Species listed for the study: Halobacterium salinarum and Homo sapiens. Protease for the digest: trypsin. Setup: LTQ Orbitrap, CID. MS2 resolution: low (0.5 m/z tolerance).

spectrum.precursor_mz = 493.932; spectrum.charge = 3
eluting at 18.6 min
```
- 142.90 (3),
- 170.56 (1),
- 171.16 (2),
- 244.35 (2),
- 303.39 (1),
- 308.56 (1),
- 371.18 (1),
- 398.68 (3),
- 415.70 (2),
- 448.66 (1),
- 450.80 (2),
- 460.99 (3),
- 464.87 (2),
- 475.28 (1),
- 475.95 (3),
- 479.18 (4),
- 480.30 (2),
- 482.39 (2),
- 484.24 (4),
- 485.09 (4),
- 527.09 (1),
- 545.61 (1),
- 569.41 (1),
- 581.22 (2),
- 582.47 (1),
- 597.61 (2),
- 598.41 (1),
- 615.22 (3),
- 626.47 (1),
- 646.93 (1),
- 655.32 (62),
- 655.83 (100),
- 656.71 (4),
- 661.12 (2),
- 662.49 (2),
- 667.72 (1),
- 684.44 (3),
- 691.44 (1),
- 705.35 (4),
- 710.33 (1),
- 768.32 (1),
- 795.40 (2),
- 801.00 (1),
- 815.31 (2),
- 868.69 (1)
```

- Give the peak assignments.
  - y2, 244.35
- y7^2+, 398.68
- y12^2+, 655.83
- y13^2+, 705.35
- b2, 171.16

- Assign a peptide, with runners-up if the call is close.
  AVDNVSVDVTVHPK - near certain, 99%

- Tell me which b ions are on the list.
  b2.

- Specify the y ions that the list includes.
  y2, y7, y12 and y13.